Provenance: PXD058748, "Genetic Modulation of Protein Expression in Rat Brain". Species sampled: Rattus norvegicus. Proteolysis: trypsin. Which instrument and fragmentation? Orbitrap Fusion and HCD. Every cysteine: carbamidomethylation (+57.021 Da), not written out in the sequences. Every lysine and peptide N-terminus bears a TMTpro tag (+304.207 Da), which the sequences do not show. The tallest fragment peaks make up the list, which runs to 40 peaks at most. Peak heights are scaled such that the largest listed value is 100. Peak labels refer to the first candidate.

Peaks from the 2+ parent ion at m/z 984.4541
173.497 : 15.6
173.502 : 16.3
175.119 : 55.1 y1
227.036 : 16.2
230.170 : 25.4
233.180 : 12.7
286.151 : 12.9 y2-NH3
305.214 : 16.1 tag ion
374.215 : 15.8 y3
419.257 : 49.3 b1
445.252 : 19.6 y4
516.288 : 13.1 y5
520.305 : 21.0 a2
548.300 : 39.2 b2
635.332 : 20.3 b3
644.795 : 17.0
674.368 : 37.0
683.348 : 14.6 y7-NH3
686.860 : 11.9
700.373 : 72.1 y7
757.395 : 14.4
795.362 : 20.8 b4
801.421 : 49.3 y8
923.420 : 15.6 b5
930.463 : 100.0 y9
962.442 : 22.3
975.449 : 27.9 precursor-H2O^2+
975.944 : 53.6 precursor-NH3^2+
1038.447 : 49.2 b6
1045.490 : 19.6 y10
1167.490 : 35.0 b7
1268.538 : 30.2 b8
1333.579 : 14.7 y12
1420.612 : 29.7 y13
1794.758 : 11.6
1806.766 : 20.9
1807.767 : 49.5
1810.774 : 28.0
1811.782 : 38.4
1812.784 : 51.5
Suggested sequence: NESCQDETPSAAAQR
Est. probability: 99%
Other candidates: none found
PTMs: only the fixed ones; Formula: C71[13C]7H127N23[15N]2O32S; Cleavages seen: 12 of 14; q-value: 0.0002; From protein: A-kinase anchor protein 12 (Akap12, Q5QD51); Residues: 1553-1567; Species: Rattus norvegicus; Precursor neutral mass: 1966.894 Da; Order not fixed by the main ion series: P9-S10, A13-Q14